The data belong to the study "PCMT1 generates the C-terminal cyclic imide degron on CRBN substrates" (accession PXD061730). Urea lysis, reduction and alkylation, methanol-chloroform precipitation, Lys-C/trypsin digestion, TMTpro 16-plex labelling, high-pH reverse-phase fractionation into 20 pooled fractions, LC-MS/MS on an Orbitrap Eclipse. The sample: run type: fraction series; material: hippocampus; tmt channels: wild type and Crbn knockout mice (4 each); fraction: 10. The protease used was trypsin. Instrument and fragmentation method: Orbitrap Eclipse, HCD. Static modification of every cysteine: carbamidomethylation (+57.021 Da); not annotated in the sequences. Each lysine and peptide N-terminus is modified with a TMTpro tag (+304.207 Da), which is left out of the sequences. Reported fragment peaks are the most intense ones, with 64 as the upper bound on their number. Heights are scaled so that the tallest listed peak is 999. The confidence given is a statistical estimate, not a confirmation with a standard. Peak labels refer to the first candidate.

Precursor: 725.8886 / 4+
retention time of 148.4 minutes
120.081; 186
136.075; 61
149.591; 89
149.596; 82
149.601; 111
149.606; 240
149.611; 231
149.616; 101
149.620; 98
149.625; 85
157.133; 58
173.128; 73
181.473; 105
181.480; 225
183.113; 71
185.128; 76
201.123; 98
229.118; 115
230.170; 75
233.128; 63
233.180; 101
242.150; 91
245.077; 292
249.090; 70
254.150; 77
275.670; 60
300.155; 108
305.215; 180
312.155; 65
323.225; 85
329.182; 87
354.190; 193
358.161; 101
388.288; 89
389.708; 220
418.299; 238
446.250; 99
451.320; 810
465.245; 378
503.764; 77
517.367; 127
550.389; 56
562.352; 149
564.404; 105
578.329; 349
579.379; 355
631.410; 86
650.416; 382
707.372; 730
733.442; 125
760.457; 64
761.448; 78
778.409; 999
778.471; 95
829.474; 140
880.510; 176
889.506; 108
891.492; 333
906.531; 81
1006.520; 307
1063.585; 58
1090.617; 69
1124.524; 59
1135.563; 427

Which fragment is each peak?
- 451.32: y1
- 579.38: y2
- 650.42: y3
- 778.47: y4
- 906.53: y5
- 465.25: b1
- 578.33: b2
- 707.37: b3
- 778.41: b4
- 891.49: b5
- 1006.52: b6
- 1135.56: b7
- 562.35: y2-17
- 761.45: y4-17
- 889.51: y5-17
- 1090.62: y7-64
- 157.13: int(AL-28)
- 173.13: int(SL-28)
- 183.11: int(SL-18)
- 185.13: int(AL)
- 201.12: int(SL)
- 229.12: int(LD)
- 242.15: int(LQ)
- 245.08: int(DE)
- 249.09: int(TM[+15.9949])
- 300.16: int(ALD)
- 329.18: int(SLQ)
- 358.16: int(LDE)
- 305.22: whole tag

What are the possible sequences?
1. CIEALDELASLQVTM[+15.9949]QQAQK (99%)